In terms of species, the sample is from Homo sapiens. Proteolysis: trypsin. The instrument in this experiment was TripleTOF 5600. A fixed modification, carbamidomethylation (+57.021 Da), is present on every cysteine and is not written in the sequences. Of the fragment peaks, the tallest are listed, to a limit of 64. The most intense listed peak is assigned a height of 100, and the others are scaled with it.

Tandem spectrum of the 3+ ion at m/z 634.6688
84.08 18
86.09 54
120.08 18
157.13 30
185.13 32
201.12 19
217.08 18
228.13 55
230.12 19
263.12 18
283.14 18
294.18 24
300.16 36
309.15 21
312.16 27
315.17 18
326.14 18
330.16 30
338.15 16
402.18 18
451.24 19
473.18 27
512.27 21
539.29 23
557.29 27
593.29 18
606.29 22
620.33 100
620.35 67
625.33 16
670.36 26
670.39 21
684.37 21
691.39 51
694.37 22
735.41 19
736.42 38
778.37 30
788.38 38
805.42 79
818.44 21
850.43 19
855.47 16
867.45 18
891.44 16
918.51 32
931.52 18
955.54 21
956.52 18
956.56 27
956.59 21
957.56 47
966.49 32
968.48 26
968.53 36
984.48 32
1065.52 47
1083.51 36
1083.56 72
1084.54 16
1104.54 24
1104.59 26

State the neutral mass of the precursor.
Evaluating 3 × (m/z − 1.00728) gives 1900.985 Da.

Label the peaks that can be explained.
| m/z | ion |
|---|---|
| 294.18 | y2 |
| 620.33 | y5 |
| 691.39 | y6 |
| 805.42 | y7 |
| 918.51 | y8 |
| 1104.59 | y10 |
| 228.13 | b2 |
| 557.29 | b5 |
| 670.36 | b6 |
| 855.47 | b8 |
| 984.48 | b9 |
| 788.38 | y7-NH3 |
| 451.24 | y8-NH3 2+ |
| 539.29 | b5-H2O |
| 966.49 | b9-H2O |
| 283.14 | NAP internal |
| 312.16 | LDT-H2O internal |
| 330.16 | LDT internal |
| 86.09 | immonium L/I |
| 120.08 | immonium F |

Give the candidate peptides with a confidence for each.
VQLDTIQGELNAPTQFK, probability 99%

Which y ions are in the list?
y2, y5, y6, y7, y8 and y10.

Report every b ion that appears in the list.
b2, b5, b6, b8 and b9.

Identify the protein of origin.
Nucleoporin p54 (NUP54, Q7Z3B4), residues 412 to 428.

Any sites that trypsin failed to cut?
None were missed.